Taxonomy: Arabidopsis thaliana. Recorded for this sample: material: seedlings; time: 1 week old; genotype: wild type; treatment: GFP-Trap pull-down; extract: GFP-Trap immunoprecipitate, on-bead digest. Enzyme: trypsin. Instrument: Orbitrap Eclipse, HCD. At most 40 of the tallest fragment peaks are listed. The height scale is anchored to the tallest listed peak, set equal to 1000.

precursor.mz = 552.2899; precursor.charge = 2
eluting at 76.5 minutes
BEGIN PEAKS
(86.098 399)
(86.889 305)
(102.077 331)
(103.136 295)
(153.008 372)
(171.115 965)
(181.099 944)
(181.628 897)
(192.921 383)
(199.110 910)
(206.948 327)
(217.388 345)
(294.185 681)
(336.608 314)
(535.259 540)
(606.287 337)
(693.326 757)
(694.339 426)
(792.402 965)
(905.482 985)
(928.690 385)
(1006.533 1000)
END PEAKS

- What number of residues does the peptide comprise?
  The peptide has 10 residues.

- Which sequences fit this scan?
  PTIVSASWDK, probability 0.99

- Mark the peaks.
  m/z 1006.533: y(9)
m/z 905.482: y(8)
m/z 171.115: a(2)
m/z 792.402: y(7)
m/z 181.099: b(2)-H2O
m/z 199.110: b(2)
m/z 693.326: y(6)
m/z 294.185: b(3)-H2O
m/z 535.259: y(4)
m/z 86.098: L/I immonium
m/z 606.287: y(5)

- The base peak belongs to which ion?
  The ion at m/z 1006.533 is y(9), corresponding to the last 9 residues (TIVSASWDK), charge 1+.

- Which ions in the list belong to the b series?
  b2.

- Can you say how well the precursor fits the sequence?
  Theoretical m/z = 552.2902, thus error = -0.6 ppm.